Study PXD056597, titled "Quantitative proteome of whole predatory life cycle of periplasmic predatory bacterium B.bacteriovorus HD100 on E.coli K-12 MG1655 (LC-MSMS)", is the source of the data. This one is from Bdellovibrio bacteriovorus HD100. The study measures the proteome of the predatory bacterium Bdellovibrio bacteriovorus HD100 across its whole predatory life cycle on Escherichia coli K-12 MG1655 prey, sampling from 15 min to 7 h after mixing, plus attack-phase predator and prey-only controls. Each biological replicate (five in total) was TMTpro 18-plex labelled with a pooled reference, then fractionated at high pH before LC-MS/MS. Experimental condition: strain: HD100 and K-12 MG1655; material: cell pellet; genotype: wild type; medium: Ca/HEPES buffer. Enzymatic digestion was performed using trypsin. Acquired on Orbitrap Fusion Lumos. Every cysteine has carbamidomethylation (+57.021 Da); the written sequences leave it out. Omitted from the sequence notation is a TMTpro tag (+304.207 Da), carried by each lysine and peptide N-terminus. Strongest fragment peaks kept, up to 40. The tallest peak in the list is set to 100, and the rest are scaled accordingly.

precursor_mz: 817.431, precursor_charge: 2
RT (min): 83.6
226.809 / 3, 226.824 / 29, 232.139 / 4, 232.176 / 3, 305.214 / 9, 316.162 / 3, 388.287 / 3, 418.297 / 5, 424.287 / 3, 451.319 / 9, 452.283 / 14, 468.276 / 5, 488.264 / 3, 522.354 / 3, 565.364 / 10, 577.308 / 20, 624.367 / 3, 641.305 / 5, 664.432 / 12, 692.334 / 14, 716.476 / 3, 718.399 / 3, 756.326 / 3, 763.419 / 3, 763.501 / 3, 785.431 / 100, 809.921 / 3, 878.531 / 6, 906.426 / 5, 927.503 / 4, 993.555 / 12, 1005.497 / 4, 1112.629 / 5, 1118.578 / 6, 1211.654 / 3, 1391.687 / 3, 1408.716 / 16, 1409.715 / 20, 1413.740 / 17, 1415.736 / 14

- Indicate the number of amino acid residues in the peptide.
  A total of 11 residues.

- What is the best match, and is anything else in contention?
  FLVVDDFATM[Oxidation]R, 98%

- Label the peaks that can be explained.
  641.305 is y5; 756.326 is y6; 452.283 is b1; 565.364 is b2; 664.432 is b3; 763.501 is b4; 878.531 is b5; 993.555 is b6; 1211.654 is b8; 577.308 is y5-CH4SO; 692.334 is y6-CH4SO; 906.426 is y8-CH4SO; 1005.497 is y9-CH4SO; 1118.578 is y10-CH4SO; 424.287 is a1; 785.431 is parent-CH4SO²⁺; 305.214 is intact tag

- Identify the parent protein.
  Chemotaxis protein CheY (cheY, Q6MM23), residues 21 to 31.

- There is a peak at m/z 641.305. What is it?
  Ion: y5. m/z: 641.305. Corresponds to the last 5 residues (FATMR), charge 1+.

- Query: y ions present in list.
  y5 and y6.